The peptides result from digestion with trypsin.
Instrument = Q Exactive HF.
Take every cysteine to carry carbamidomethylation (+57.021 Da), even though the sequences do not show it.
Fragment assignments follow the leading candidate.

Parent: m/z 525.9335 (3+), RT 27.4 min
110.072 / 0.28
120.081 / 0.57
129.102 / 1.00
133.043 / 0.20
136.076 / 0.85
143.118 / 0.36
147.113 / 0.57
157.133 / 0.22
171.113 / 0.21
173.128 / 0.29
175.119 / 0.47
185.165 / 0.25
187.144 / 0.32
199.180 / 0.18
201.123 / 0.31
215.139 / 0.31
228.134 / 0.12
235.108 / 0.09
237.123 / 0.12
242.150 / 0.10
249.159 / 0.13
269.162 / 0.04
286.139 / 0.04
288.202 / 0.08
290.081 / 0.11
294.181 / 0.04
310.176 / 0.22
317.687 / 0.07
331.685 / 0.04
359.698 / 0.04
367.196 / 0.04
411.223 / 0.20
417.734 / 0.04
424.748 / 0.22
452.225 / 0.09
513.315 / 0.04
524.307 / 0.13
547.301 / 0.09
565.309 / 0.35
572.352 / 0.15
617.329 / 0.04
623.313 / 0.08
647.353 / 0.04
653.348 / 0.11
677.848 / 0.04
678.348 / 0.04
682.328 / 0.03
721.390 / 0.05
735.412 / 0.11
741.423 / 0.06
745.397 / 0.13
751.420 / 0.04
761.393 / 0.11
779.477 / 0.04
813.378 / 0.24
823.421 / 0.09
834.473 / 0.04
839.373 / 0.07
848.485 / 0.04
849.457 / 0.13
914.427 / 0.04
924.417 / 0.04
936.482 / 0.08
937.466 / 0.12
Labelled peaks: 110.072 is immonium H, 129.102 is y1-H2O, 133.043 is immonium C(cam), 136.076 is immonium Y, 143.118 is a2, 147.113 is y1, 171.113 is b2, 286.139 is int SPT, 310.176 is y2, 331.685 is b7²⁺, 411.223 is y3, 524.307 is y4, 547.301 is b6-H2O, 565.309 is b6, 653.348 is y5, 745.397 is b8-H2O, 813.378 is y6, 914.427 is y7
Proposed peptide: LGIHGSPTCELTYK
P(correct): 99%
Modifications: only the fixed ones | Elemental formula: C69H110N18O22S | Theoretical neutral mass: 1574.7763 Da | Backbone bonds with an ion: 9 of 13 | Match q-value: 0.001 | Residues the ladder does not order: L1-G2, I3-S6